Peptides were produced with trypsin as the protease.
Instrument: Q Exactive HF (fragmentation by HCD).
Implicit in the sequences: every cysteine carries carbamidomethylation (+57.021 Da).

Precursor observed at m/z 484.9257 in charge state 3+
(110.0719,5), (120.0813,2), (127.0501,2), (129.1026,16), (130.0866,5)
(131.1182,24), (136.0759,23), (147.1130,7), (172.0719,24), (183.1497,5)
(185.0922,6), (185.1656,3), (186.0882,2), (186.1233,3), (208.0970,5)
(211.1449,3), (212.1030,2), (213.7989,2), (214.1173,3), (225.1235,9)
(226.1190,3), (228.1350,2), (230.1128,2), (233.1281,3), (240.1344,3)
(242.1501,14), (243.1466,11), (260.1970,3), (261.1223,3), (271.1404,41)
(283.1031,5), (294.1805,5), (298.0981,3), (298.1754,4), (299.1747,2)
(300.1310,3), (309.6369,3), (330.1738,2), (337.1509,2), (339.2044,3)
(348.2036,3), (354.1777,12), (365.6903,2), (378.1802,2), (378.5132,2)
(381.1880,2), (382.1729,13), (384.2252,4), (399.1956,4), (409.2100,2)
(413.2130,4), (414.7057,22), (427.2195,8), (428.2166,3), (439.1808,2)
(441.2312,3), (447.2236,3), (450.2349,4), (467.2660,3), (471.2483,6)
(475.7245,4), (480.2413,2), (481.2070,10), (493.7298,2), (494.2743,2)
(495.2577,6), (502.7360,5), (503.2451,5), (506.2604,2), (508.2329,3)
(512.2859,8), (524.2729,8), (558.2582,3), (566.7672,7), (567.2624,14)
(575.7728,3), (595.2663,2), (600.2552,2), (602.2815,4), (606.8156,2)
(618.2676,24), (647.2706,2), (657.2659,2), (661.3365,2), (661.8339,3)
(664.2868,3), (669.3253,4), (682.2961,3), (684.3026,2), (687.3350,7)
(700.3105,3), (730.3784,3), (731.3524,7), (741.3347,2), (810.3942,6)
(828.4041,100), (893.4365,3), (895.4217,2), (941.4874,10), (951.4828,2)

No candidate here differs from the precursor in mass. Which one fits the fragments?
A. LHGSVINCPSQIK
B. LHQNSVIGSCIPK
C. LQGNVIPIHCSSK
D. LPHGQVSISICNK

C, sequence LQGNVIPIHCSSK. b and y ions matched to peaks: 3 for A, 2 for B, 13 for C and 3 for D.

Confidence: near certain, 99%
Peak annotations: 110.0719 immonium H | 129.1026 y1-H2O | 130.0866 y1-NH3 | 147.1130 y1 | 225.1235 b2-NH3 | 242.1501 b2 | 271.1404 int(GNV) | 299.1747 b3 | 300.1310 int(QGN) | 309.6369 y5²⁺ | 348.2036 int(PIH) | 384.2252 int(GNVI) | 413.2130 b4 | 414.7057 y7²⁺ | 471.2483 y8²⁺ | 481.2070 y4 | 494.2743 b5-H2O | 495.2577 b5-NH3 | 508.2329 int(PIHC) | 512.2859 b5 | 595.2663 int(PIHCS) | 600.2552 y5-H2O | 618.2676 y5 | 661.3365 y12-H2O²⁺ | 661.8339 y12-NH3²⁺ | 682.2961 int(PIHCSS) | 731.3524 y6 | 810.3942 y7-H2O | 828.4041 y7 | 941.4874 y8